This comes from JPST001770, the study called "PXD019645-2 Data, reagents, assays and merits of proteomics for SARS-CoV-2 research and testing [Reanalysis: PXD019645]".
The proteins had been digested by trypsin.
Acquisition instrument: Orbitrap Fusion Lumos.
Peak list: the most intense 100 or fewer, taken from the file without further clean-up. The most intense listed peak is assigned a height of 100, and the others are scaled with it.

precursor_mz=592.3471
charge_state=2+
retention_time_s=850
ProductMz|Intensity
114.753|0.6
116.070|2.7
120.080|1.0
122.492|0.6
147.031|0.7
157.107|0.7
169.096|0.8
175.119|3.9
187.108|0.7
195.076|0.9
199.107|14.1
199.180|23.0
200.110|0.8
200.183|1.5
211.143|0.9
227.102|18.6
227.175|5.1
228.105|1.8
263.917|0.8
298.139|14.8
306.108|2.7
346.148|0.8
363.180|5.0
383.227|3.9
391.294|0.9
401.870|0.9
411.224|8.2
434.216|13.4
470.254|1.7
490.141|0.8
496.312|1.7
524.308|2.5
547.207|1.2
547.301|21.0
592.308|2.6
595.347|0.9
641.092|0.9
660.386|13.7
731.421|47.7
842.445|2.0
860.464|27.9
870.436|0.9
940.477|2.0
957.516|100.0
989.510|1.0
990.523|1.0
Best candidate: LIPEALLAGMR, probability 99%
Modified residues: none
Formula: C53H94N14O14S
Calculated mass: 1182.6795 Da
Error: +0.2 ppm
Measured neutral mass: 1182.680 Da
Order taken from the database: G9-M10
Assigned peaks: 157.107 y1-H2O+; 175.119 y1+; 199.107 int PE-CO; 199.180 a2+; 200.110 int PE-CO isotope; 200.183 a2+ isotope; 211.143 int IP; 227.102 int PE; 227.175 b2+; 228.105 int PE isotope; 298.139 int PEA; 363.180 y3+; 411.224 int IPEA; 434.216 y4+; 470.254 y9-H2O++; 496.312 a5+; 524.308 b5+; 547.301 y5+; 595.347 int PEALLA; 660.386 y6+; 731.421 y7+; 860.464 y8+; 957.516 y9+